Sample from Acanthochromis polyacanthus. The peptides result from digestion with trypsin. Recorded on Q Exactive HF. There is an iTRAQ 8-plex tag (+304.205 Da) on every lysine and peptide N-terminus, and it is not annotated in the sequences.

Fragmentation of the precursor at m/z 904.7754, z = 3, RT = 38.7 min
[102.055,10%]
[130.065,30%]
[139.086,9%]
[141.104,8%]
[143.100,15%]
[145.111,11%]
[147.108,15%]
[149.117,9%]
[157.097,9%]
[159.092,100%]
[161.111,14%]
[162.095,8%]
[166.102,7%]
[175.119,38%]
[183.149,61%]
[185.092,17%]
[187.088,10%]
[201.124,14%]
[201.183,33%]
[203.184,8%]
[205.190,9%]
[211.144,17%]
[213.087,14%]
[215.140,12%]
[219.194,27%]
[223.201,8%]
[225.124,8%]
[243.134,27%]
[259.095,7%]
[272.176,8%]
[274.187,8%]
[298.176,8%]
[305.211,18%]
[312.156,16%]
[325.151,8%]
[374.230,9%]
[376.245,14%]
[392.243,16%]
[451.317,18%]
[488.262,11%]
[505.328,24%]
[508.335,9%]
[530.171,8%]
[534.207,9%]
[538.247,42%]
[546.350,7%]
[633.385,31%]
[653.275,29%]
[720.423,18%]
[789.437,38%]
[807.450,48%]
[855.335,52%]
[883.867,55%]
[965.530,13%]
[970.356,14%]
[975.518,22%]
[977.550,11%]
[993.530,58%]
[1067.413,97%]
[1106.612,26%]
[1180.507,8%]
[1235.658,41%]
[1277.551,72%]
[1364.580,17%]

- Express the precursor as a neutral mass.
  2711.304 Da, i.e. (m/z − 1.00728) × 3.

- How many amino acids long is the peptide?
  Residue count: 21.

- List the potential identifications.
  SIQSSWIELSPIPDSDDMTMR
Estimated probability: 99%
Could also be: none close

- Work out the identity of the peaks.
  y1 = 175.119; y4 = 538.247; y5 = 653.275; y7 = 855.335; y8 = 970.356; y9 = 1067.413; y9²⁺ = 534.207; y10 = 1180.507; y11 = 1277.551; y12 = 1364.580; b1 = 392.243; b2 = 505.328; b3 = 633.385; b4 = 720.423; b5 = 807.450; b6 = 993.530; b7 = 1106.612; b8 = 1235.658; b5-H2O = 789.437; b6-H2O = 975.518; a6 = 965.530; internal-SP-CO = 157.097; internal-PI-CO = 183.149; internal-SP = 185.092; internal-LS = 201.124; internal-PI = 211.144; internal-PD = 213.087; internal-IE-CO = 215.140; internal-IE-H2O = 225.124; internal-IE = 243.134; internal-LSP = 298.176; internal-PDSDD = 530.171; imm E = 102.055; imm W = 159.092; tag ion = 305.211

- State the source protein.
  Apolipoprotein M (A0A3Q1FRD8), residues 74 to 94 (shared; other genes: 1).

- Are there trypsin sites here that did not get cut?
  Missed cleavages: none.

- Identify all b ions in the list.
  b1, b2, b3, b4, b5, b6, b7 and b8.

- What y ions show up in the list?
  y1, y4, y5, y7, y8, y9, y10, y11 and y12.